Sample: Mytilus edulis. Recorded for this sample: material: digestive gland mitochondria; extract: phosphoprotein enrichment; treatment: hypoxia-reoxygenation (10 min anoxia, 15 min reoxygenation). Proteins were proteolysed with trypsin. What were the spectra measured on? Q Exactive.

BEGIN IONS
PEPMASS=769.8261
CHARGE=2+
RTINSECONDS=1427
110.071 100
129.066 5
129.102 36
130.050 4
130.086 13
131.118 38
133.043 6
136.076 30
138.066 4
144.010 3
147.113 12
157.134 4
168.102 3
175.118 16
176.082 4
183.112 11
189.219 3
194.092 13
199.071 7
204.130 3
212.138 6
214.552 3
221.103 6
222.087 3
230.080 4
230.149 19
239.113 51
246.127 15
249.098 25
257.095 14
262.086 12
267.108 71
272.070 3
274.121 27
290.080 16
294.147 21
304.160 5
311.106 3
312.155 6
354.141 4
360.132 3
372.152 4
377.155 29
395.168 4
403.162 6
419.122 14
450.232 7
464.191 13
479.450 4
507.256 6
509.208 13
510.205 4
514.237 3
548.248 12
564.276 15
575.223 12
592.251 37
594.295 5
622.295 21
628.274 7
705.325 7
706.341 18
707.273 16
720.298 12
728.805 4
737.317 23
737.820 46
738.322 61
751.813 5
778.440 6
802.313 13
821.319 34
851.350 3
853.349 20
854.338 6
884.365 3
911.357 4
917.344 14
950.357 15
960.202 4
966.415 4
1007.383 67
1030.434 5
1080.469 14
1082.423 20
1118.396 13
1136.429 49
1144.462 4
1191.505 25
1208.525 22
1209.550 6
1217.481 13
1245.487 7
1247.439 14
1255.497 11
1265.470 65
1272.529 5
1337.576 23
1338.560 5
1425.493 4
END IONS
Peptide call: HEQNIDC[Propionamide]GGGYM[Oxidation]K (90%)
Modified residues: propionamide on C7 and oxidation on M12; Formula: C62H95N19O23S2; Calculated monoisotopic mass: 1537.6290 Da; Matched intensity: 57%; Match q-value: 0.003; Precursor neutral mass: 1537.638 Da
Peak assignments:
ion	m/z
imm(H)	110.071
y(1)-H2O	129.102
y(1)-NH3	130.086
imm(Y)	136.076
y(1)	147.113
y(2)-CH4SO	230.149
a(2)	239.113
b(2)-H2O	249.098
b(2)	267.108
y(2)	294.147
internal-EQN-H2O	354.141
internal-EQN	372.152
b(3)-H2O	377.155
b(3)	395.168
internal-IDC[Propionamide]	403.162
y(4)-CH4SO	450.232
y(5)-CH4SO	507.256
b(4)	509.208
y(4)	514.237
y(6)-CH4SO	564.276
a(5)	594.295
b(5)	622.295
y(6)	628.274
b(6)-NH3	720.298
b(6)	737.317
prec-CH4SO^2+	737.820
y(7)-CH4SO	738.322
y(7)	802.313
y(8)-CH4SO	853.349
b(7)	911.357
y(8)	917.344
b(9)-H2O	1007.383
y(9)	1030.434
y(10)-CH4SO	1080.469
b(10)	1082.423
y(10)	1144.462
y(11)-CH4SO	1208.525
b(11)	1245.487
y(11)-NH3	1255.497
y(11)	1272.529
y(12)-CH4SO	1337.576